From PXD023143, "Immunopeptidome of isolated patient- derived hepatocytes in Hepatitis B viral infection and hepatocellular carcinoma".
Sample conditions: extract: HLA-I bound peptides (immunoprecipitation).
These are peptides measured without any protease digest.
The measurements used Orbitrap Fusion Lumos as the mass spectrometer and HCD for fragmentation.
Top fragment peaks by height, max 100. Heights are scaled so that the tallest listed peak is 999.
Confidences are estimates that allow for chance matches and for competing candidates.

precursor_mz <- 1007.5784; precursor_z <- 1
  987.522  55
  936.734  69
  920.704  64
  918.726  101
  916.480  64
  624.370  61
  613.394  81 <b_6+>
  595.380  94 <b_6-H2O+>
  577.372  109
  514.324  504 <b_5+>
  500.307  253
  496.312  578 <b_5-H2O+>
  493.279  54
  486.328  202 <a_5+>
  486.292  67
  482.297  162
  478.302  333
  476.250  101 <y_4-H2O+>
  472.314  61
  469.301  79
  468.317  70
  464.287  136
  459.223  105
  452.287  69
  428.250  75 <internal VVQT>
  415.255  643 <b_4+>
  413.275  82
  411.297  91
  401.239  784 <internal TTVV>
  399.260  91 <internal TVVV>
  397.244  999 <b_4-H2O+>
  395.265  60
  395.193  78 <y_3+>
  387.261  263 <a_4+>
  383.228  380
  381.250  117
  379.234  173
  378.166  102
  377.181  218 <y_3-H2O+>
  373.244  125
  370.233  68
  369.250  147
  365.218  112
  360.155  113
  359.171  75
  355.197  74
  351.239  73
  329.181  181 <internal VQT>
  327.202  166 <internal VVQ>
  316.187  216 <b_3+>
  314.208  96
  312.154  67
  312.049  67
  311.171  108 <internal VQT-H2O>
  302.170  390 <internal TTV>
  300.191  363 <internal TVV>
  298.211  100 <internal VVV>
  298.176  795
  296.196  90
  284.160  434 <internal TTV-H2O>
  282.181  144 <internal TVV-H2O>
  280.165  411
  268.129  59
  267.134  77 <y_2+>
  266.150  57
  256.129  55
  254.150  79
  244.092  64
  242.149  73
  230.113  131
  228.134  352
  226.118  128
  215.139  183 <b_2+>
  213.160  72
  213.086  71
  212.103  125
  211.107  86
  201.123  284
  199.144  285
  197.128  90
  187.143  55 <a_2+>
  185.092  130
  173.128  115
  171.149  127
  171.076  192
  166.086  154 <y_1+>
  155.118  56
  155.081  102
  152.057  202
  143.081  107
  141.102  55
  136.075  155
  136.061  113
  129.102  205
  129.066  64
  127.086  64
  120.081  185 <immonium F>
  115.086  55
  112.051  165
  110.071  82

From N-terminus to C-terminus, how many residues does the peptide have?
Number of residues: 9.

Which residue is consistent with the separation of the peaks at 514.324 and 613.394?
The step is 99.070; valine (V) has residue mass 99.068 and matches it.

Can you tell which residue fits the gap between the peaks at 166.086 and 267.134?
Gap: 101.048 | Match: threonine (T) | Residue mass: 101.048

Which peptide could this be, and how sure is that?
ITTVVVQTF (confidence 99%)